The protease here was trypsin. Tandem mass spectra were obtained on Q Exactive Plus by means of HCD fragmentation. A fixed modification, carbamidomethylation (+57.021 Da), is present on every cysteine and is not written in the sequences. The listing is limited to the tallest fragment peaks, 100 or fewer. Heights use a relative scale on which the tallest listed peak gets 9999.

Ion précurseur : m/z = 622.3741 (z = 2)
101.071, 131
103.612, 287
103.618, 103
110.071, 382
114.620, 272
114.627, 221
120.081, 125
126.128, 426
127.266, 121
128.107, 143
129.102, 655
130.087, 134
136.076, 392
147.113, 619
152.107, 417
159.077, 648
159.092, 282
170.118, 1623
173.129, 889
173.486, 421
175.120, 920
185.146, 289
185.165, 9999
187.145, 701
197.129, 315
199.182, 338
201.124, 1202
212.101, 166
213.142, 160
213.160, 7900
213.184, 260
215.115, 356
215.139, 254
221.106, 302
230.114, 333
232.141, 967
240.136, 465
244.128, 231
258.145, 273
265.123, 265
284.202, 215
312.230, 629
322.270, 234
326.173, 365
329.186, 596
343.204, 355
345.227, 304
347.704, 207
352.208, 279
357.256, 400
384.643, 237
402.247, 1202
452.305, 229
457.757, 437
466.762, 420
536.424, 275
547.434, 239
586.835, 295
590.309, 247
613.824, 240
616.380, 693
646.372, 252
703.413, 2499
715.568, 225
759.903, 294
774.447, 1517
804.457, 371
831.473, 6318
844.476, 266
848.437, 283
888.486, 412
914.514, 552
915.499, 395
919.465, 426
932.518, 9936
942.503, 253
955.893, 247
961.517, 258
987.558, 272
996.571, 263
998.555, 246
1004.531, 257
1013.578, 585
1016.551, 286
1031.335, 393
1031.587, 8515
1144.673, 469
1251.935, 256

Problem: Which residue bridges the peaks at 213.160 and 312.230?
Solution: A difference of 99.070 is observed; it matches valine (V), residue mass 99.068.

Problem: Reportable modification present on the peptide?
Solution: Yes, the following: hydroxyisobutyrylation on K8.

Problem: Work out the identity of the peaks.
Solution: int(TG) = 159.08; int(VT-CO) = 173.13; y1 = 175.12; a2 = 185.17; int(VT) = 201.12; b2 = 213.16; y2-NH3 = 215.12; int(TGA) = 230.11; y2 = 232.14; int(VTG-H2O) = 240.14; int(VTG) = 258.15; b3 = 312.23; int(VTGA) = 329.19; y6-H2O++ = 343.20; y3 = 345.23; y6++ = 352.21; y4 = 402.25; y9-H2O++ = 457.76; y9++ = 466.76; y5 = 616.38; y6 = 703.41; y7 = 774.45; y8 = 831.47; y9-H2O = 914.51; y9-NH3 = 915.50; y9 = 932.52; y10-H2O = 1013.58; y10 = 1031.59; y11 = 1144.67

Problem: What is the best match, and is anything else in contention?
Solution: VIVTGASK(hib)GIGR
Conf.: 90%
Alternative assignments: none